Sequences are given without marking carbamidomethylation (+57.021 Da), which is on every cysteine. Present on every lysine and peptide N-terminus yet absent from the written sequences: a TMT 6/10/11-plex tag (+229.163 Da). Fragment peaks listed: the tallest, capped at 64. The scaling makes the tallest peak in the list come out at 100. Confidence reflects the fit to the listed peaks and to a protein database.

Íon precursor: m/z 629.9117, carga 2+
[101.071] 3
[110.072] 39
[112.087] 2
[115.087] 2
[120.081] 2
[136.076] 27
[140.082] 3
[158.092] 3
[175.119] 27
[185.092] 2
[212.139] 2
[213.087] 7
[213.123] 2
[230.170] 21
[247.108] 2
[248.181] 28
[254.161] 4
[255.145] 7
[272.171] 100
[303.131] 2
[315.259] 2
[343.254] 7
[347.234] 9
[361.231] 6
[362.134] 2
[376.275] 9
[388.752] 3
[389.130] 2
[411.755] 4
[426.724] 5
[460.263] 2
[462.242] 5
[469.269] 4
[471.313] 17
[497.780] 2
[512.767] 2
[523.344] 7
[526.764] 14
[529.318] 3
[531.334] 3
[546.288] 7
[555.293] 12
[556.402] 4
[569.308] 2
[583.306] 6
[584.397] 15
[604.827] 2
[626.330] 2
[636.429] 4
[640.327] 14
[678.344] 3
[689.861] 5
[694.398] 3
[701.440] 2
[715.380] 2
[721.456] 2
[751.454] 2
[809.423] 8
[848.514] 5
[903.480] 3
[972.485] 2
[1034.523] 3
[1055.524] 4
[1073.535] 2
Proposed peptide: LADIAGLK, 90%
Modified residues: only the fixed ones
Molecular formula: C52[13C]8H105N11[15N]2O15
Monoisotopic mass: 1257.8062 Da
Share of listed intensity explained: 8%
Cleavages seen: 3 of 7
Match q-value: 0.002
From protein: ABC transporter substrate-binding protein (DQK91_16210, A0A6P1ZEA1)
Organism: Oceanidesulfovibrio marinus
Precursor neutral mass: 1257.809 Da
Fragment matches: 230.170 intact tag, 315.259 a1+, 343.254 b1+, 376.275 y1+, 529.318 b3+

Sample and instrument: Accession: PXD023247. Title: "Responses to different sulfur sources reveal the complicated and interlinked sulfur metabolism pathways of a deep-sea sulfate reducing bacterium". Sample: Oceanidesulfovibrio marinus. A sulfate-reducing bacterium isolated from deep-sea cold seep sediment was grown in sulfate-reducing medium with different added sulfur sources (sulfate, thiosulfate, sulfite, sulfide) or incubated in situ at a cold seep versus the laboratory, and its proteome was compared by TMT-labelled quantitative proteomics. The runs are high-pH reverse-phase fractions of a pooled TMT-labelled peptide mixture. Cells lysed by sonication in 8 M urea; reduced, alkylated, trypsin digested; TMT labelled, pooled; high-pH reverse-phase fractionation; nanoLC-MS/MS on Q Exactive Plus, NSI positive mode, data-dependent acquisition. The sample: run type: fraction series; strain: CS1; material: cells. Protease: trypsin. Spectra were acquired by HCD fragmentation; the instrument was Q Exactive Plus.